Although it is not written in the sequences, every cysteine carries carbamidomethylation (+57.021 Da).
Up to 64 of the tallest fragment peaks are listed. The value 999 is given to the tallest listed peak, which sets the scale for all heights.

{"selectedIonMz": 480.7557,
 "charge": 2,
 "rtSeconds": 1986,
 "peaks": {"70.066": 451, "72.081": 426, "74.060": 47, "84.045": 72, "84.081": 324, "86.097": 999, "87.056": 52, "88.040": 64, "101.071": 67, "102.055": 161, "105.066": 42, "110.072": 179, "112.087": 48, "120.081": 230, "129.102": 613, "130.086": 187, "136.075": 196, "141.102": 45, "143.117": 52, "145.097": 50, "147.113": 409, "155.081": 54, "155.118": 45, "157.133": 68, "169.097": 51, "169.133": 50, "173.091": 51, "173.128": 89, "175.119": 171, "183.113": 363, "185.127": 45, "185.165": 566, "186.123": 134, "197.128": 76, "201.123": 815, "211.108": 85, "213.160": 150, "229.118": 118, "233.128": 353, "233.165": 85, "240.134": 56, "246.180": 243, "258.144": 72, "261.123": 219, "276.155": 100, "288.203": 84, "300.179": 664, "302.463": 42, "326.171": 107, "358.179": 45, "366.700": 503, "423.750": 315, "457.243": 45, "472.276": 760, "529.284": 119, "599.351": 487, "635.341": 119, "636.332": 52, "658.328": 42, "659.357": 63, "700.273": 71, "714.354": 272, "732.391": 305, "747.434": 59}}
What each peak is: y1 +K = 147.113 | y2 +E = 276.155 | y4 +PV = 472.276 | y5 +Y = 635.341 | y6 +P = 732.391 | y6(2+) = 366.700 | b2 +EV = 229.118 | b3 +P = 326.171 | y1-H2O = 129.102 | y1-NH3 = 130.086 | y2-H2O = 258.144 | b2-H2O = 211.108 | a1 = 102.055 | a2 = 201.123 | internal-VPYP = 457.243 | immonium P = 70.066 | immonium V = 72.081 | immonium E-H2O = 84.045 | immonium K-NH3 = 84.081 | immonium Y = 136.075
Hits:
1. EVPYPVEK (confidence 0.99)
Molecular formula: C45H69N9O14; Mass error: +0.5 ppm; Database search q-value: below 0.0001; Neutral mass: 959.497 Da; Order not fixed by the main ion series: E1-V2, P5-V6

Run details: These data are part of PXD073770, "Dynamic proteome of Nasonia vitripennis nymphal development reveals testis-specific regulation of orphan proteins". This one is from Nasonia vitripennis. Proteins were proteolysed with trypsin. Spectrometer: Q Exactive HF.